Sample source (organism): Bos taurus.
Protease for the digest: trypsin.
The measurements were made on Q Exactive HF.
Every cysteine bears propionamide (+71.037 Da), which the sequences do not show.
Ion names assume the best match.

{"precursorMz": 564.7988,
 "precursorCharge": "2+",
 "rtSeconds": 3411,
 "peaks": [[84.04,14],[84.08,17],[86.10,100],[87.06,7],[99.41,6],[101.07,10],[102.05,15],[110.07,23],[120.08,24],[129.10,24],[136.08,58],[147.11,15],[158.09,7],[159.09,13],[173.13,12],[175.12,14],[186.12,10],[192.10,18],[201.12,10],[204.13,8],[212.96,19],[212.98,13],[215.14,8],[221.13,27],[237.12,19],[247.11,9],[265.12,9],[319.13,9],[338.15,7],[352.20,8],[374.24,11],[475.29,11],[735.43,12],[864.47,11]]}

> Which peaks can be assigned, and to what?
84.04 [E-H2O immonium] | 84.08 [K-NH3 immonium] | 86.10 [L/I immonium] | 102.05 [E immonium] | 120.08 [F immonium] | 129.10 [y1-H2O] | 136.08 [Y immonium] | 147.11 [y1] | 186.12 [y2-H2O] | 204.13 [y2] | 237.12 [a2] | 247.11 [b2-H2O] | 265.12 [b2] | 374.24 [y4] | 475.29 [y5] | 735.43 [y7] | 864.47 [y8]

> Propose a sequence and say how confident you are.
YTEFLTGLGK 99%

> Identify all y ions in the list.
y1, y2, y4, y5, y7 and y8.